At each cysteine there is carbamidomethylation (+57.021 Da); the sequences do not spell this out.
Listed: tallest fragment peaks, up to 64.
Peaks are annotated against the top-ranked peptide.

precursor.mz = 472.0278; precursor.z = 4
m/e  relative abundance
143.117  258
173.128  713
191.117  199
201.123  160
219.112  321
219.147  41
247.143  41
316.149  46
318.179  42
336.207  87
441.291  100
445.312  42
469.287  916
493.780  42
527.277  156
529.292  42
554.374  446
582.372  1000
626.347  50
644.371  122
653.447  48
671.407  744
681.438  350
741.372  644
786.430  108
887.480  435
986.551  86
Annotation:
* 445.31 = y4
* 671.41 = y6
* 336.21 = y6++
* 786.43 = y7
* 887.48 = y8
* 986.55 = y9
* 493.78 = y9++
* 529.29 = y10++
* 469.29 = b5
* 582.37 = b6
* 681.44 = b7
* 191.12 = b4-NH3++
* 441.29 = a5
* 554.37 = a6
* 653.45 = a7
* 173.13 = int. VT-CO
* 201.12 = int. VT
* 219.11 = int. FA
* 219.15 = int. VF-CO
* 247.14 = int. VF
* 316.15 = int. VTD
* 318.18 = int. VFA
Match: RAGLAIVFAVTDPELGKK
Reliability: 99%
Modified residues: none; Molecular formula: C86H145N23O24; Matched intensity: 83%; Cleavages seen: 9 of 17; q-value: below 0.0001; Protein's organism: Pseudomonas putida; Measured neutral mass: 1884.082 Da; Residues whose order the peaks leave open: R1-A5, P13-E14, L15-K18

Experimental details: Sample from Pseudomonas putida KT2440. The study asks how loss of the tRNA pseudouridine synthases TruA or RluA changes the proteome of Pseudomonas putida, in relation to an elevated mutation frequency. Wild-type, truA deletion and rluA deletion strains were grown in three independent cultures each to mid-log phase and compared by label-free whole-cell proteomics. Experimental condition: strain: PaW85 (KT2440 isogenic); material: whole cells; genotype: rluA deletion; medium: M9 glucose + casamino acids; time: mid-log phase. The enzyme used for digestion was trypsin. Data acquired on LTQ Orbitrap XL.